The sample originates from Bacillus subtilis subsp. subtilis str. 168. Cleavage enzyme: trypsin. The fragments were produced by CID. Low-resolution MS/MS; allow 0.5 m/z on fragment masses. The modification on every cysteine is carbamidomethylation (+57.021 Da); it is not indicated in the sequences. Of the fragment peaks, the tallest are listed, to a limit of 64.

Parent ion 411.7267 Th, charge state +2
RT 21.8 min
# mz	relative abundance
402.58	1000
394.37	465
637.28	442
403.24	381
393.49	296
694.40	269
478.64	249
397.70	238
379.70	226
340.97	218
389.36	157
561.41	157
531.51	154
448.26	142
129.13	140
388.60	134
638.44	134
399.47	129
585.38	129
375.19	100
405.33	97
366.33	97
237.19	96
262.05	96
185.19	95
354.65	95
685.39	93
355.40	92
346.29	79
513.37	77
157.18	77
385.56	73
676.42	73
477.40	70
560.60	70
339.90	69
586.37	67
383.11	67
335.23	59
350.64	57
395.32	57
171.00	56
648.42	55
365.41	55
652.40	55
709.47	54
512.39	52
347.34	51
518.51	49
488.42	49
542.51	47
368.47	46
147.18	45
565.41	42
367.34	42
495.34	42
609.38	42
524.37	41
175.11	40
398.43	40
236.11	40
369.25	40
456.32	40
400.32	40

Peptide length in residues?
The peptide is 7 residues long.

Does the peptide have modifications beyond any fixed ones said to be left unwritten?
No reportable modification.

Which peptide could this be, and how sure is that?
KGFDLSR, secure

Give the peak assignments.
175.11 is y(1), 262.05 is y(2), 375.19 is y(3), 637.28 is y(5), 694.40 is y(6), 448.26 is b(4), 561.41 is b(5), 648.42 is b(6), 157.18 is y(1)-H2O, 676.42 is y(6)-H2O, 402.58 is precursor-H2O(2+), 638.44 is y(5) M+1